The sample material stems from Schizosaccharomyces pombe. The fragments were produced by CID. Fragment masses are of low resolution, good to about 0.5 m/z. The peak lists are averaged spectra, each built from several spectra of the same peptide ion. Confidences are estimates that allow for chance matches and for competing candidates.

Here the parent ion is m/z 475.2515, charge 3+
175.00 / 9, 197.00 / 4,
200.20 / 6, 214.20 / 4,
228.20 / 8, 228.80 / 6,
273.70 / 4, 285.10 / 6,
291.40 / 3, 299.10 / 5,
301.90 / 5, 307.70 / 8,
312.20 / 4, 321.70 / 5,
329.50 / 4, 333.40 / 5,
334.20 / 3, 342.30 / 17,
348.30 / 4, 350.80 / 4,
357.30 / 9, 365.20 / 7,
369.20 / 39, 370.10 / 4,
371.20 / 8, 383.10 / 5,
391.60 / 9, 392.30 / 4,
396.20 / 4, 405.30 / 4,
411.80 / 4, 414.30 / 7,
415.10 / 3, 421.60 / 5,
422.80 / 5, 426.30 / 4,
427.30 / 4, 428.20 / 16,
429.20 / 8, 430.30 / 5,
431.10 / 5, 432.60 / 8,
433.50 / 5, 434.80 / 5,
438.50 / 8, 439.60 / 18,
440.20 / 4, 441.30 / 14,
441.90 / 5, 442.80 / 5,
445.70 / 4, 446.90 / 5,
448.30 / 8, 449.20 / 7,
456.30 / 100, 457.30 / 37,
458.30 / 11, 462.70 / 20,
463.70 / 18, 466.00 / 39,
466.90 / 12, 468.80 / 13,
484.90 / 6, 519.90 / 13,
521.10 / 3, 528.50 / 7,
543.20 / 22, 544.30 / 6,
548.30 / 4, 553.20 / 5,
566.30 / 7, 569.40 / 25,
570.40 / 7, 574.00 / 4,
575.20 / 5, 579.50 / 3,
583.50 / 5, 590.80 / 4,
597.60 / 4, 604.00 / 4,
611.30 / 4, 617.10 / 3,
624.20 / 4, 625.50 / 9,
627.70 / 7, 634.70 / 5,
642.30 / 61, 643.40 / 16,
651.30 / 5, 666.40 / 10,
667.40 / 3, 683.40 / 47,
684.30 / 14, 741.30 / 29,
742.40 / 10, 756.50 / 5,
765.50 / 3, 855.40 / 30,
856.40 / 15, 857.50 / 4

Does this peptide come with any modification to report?
No modifications to list.

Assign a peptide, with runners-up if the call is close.
GRVDDVVNISGHR
ID confidence: 99%

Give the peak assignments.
{"175.00": "y1+", "214.20": "b2+", "312.20": "y2+", "342.30": "y6++", "369.20": "y3+", "370.10": "y3+ isotope", "371.20": "b7++ or y10+++", "391.60": "y7++", "428.20": "b4+ or b8++", "441.30": "y8++", "456.30": "y4+", "457.30": "y4+ isotope", "543.20": "b5+", "544.30": "b5+ isotope", "569.40": "y5+", "570.40": "y5+ isotope", "625.50": "b12++", "642.30": "b6+", "643.40": "b6+ isotope", "683.40": "y6+", "684.30": "y6+ isotope", "741.30": "b7+", "742.40": "b7+ isotope", "855.40": "b8+", "856.40": "b8+ isotope"}

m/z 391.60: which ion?
That's y7++ at m/z 391.60, in other words the last 7 residues (VNISGHR), charge 2+.